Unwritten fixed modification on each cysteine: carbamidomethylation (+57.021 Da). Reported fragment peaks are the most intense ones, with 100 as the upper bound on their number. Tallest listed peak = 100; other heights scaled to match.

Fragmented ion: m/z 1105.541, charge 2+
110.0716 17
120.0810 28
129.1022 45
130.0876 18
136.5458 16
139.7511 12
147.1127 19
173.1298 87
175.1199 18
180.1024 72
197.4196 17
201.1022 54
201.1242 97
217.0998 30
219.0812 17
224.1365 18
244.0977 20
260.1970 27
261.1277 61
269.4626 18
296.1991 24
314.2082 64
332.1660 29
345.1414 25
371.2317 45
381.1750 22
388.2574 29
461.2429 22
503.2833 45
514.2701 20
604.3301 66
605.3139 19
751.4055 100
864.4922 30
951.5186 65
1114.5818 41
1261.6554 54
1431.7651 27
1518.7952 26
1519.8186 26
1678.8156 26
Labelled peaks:
- y1, 147.11
- y2, 260.20
- y3, 388.26
- y4, 503.28
- y5, 604.33
- y6, 751.41
- y7, 864.49
- y8, 951.52
- y9, 1114.58
- y10, 1261.66
- y12, 1431.77
- y13, 1518.80
- y14, 1678.82
- b2, 201.12
- b3, 314.21
- b4, 461.24
- y1-H2O, 129.10
- y1-NH3, 130.09
- y3-NH3, 371.23
- b3-H2O, 296.20
- b5-H2O, 514.27
- a2, 173.13
- int. M(ox)A, 219.08
- int. LM(ox), 261.13
- int. LM(ox)A, 332.17
- int. TDQ, 345.14
- imm. F, 120.08
Leading candidate: TVLM(ox)ACSGLFYSIFTDQLK
Confidence: 90%
Formula: C100H156N22O30S2
Theoretical neutral mass: 2209.0799 Da
Protein's organism: Homo sapiens
Order not fixed by the main ion series: T1-V2, G8-L9

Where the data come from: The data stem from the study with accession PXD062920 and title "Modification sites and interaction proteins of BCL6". Source organism: Homo sapiens. BCL6 immunoprecipitation, gel band excision, in-gel trypsin digestion; LC-MS/MS on Orbitrap Fusion Lumos. Sample conditions: material: BCL6 immunocomplex gel band; extract: BCL6 immunoprecipitation, in-gel trypsin digest; treatment: bait: BCL6. The enzyme used for digestion was trypsin. Which instrument and fragmentation? Orbitrap Fusion Lumos and HCD.